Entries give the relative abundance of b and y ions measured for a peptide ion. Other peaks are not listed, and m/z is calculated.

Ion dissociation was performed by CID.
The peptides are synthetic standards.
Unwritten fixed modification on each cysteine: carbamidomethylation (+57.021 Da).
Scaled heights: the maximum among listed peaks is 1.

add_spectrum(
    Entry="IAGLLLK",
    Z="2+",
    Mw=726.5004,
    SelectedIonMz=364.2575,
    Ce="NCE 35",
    mass_to_charge=[147.113,185.128,242.150,260.197,355.234,373.281,468.318,486.365,543.386,581.402,614.424],
    i=[0.020,0.330,0.020,0.020,0.060,0.040,0.020,0.010,1.000,0.020,0.410],
    ann=["y1","b2","b3","y2","b4","y3","b5","y4","y5","b6","y6"]
)

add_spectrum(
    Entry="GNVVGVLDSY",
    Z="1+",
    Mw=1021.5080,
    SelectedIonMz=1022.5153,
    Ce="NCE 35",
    mass_to_charge=[370.208,384.140,497.224,526.298,596.293,639.382,653.314,752.383,754.409,841.441,851.451],
    i=[0.020,0.020,0.040,0.190,0.070,0.080,0.220,0.200,0.200,1.000,0.060],
    ann=["b4","y3","y4","b6","y5","b7","y6","y7","b8","b9","y8"]
)

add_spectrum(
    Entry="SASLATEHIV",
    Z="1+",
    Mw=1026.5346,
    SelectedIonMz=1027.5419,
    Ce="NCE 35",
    mass_to_charge=[368.229,430.230,598.320,660.320,669.357,782.441,797.379,869.473,910.463],
    i=[0.020,0.020,0.040,0.010,0.020,0.020,0.420,0.050,1.000],
    ann=["y3","b5","y5","b7","y6","y7","b8","y8","b9"]
)

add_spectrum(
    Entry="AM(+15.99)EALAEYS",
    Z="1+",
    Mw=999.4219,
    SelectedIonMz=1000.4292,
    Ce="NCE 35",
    mass_to_charge=[348.122,419.159,532.244,582.277,603.281,653.314,732.323,782.357,895.387],
    i=[0.020,0.020,0.070,0.030,0.100,0.020,0.350,0.060,1.000],
    ann=["b3","b4","b5","y5","b6","y6","b7","y7","b8"]
)

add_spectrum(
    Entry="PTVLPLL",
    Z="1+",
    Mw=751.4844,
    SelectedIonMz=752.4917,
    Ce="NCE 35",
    mass_to_charge=[245.186,298.176,342.239,411.260,455.323,508.313,554.391,621.397],
    i=[0.030,0.360,0.910,1.000,0.260,0.160,0.050,0.580],
    ann=["y2","b3","y3","b4","y4","b5","y5","b6"]
)

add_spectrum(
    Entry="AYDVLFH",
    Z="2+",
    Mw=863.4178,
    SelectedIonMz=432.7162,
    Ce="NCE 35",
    mass_to_charge=[156.077,235.108,303.145,350.135,397.198,416.229,449.203,515.298,562.287,630.325,793.388],
    i=[0.010,0.330,0.090,0.190,0.040,0.180,0.070,0.180,0.060,1.000,0.020],
    ann=["y1","b2","y2","b3","y6^2","y3","b4","y4","b5","y5","y6"]
)

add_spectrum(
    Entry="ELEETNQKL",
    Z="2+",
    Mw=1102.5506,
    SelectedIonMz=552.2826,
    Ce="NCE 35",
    mass_to_charge=[243.134,260.197,372.177,388.255,431.219,486.735,487.761,501.219,502.298,602.267,603.346,716.310,732.389,844.368,861.431,972.463],
    i=[0.222,0.508,0.127,0.206,0.302,0.460,0.175,0.079,0.667,0.143,1.000,0.079,0.778,0.286,0.476,0.063],
    ann=["b2","y2","b3","y3","y7^2","b8^2","y8^2","b4","y4","b5","y5","b6","y6","b7","y7","b8"]
)

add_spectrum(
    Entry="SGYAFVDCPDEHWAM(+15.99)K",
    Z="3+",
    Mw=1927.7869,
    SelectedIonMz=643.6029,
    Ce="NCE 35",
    mass_to_charge=[276.136,308.124,344.665,379.161,409.187,466.700,515.227,526.230,551.265,595.242,625.298,652.755,688.324,702.290,740.325,775.824,782.812,811.342,817.366,818.330,892.874,900.356,921.385,1029.446],
    i=[0.020,0.190,0.010,0.120,0.010,0.020,0.090,0.150,0.050,0.190,0.280,0.140,0.020,0.570,0.050,1.000,0.020,0.900,0.020,0.040,0.190,0.020,0.030,0.020],
    ann=["y4^2","b3","y5^2","b4","y6^2","y7^2","y8^2","b5","y4","y9^2","b6","y10^2","y5","y11^2","b7","y12^2","b13^2","y13^2","y6","b14^2","y14^2","b8","y15^2","y8"]
)

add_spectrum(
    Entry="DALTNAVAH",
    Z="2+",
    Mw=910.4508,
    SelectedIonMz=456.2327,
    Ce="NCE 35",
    mass_to_charge=[156.077,187.071,199.113,227.114,256.135,300.155,326.182,363.201,397.219,398.719,401.203,511.262,515.246,586.283,612.310,685.352,725.394,756.389],
    i=[0.020,0.260,0.020,0.090,0.020,0.370,0.150,0.460,0.110,0.050,0.230,0.330,0.030,0.070,1.000,0.050,0.350,0.020],
    ann=["y1","b2","y4^2","y2","y5^2","b3","y3","y7^2","y4","y8^2","b4","y5","b5","b6","y6","b7","y7","b8"]
)

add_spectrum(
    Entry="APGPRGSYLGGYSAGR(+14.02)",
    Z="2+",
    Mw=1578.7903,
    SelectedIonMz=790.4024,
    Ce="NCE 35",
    mass_to_charge=[226.119,317.193,323.171,393.698,397.711,404.225,479.272,507.262,536.294,551.270,567.289,588.793,623.326,624.310,629.320,632.309,667.828,677.847,681.331,696.339,706.357,754.884,794.416,899.473,956.495,957.479,1013.516,1044.511,1101.532,1176.580,1263.612,1334.649,1354.686,1391.670],
    i=[0.040,0.060,0.020,0.020,0.100,0.090,0.250,0.100,0.100,0.040,0.140,0.130,0.260,0.250,0.110,0.130,0.260,0.520,0.550,0.060,1.000,0.350,0.130,0.270,0.210,0.300,0.320,0.160,0.930,0.470,0.190,0.210,0.020,0.710],
    ann=["b3","y3","b4","b8^2","y8^2","y4","b5","b11^2","b6","y11^2","y5","b12^2","b7","y6","y12^2","b13^2","b14^2","y13^2","y7","b15^2","y14^2","y15^2","y8","b9","b10","y9","b11","y10","y11","b12","b13","b14","y13","b15"]
)

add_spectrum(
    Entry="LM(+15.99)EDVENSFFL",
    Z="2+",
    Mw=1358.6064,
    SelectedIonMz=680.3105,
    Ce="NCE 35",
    mass_to_charge=[261.127,279.170,390.169,426.239,505.196,513.271,604.265,627.314,733.307,756.356,847.350,855.425,934.382,1081.451,1228.519],
    i=[0.077,0.423,0.038,0.192,0.192,0.231,1.000,0.885,0.462,0.692,0.192,0.308,0.231,0.769,0.154],
    ann=["b2","y2","b3","y3","b4","y4","b5","y5","b6","y6","b7","y7","b8","b9","b10"]
)